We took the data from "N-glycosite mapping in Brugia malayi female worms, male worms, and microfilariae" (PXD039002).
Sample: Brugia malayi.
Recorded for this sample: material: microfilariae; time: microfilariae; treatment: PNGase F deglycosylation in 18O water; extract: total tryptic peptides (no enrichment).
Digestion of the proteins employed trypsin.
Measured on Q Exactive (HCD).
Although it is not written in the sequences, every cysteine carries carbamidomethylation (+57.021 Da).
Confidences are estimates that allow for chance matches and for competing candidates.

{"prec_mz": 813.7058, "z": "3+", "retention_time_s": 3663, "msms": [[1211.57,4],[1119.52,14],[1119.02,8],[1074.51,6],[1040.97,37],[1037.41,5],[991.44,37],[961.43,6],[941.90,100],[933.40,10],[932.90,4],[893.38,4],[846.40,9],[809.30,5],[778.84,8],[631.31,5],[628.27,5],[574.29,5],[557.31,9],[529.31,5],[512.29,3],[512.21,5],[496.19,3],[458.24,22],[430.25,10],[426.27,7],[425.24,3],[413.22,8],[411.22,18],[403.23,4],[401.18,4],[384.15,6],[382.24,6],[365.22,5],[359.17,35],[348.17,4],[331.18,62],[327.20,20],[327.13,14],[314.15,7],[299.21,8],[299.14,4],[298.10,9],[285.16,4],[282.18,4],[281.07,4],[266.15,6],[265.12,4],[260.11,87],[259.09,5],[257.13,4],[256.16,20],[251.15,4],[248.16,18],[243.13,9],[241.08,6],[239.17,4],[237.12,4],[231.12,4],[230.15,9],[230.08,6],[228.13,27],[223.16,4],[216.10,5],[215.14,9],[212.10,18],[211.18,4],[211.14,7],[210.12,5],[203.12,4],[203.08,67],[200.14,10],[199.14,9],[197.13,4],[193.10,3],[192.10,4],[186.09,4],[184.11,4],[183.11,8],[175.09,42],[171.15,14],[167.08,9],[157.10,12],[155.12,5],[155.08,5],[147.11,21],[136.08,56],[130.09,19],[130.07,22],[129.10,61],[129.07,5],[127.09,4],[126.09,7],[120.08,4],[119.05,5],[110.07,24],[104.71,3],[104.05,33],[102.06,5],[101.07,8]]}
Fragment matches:
mz,ion
101.07,Imm-Q
104.05,Imm-M
110.07,Imm-H
129.07,internal AG
129.10,y1-H2O
130.09,y1-NH3
136.08,Imm-Y
147.11,y1
157.10,internal GV
171.15,internal VV-CO
175.09,a2
184.11,internal PN-CO
186.09,internal GQ
197.13,internal VP
199.14,internal VV
203.08,b2
212.10,internal PN
216.10,internal SQ
223.16,internal HL-CO
228.13,internal AGV
230.08,internal ND
230.15,y2-H2O
237.12,internal YT-CO
248.16,y2
251.15,internal HL
256.16,internal GVV
260.11,b3
265.12,internal YT
298.10,internal CH
327.13,internal PND
327.20,internal AGVV
331.18,a4
359.17,b4
384.15,internal PNDG
411.22,y3
430.25,a5
458.24,b5
512.21,internal PNDGQ
529.31,a6
557.31,b6
574.29,y4
631.31,y5
778.84,y13++
846.40,y7
893.38,y15++
932.90,y16-H2O++
933.40,y16-NH3++
941.90,y16++
961.43,y8
991.44,y17++
1040.97,y18++
1074.51,y9
1119.02,y20++
1119.52,y20++ 13C
1211.57,y10
Top hit: MAGVVVPNDGQCHLDSQGYYTK, 0.99
Modified residues: only the fixed ones; Monoisotopic mass: 2438.0995 Da; Precursor error: -1.6 ppm; Intensity explained: 81%; Organism: Brugia malayi; Neutral mass: 2438.096 Da; Stretches of unproven order: M1-A2, N8-D9, G10-C12, S16-Q17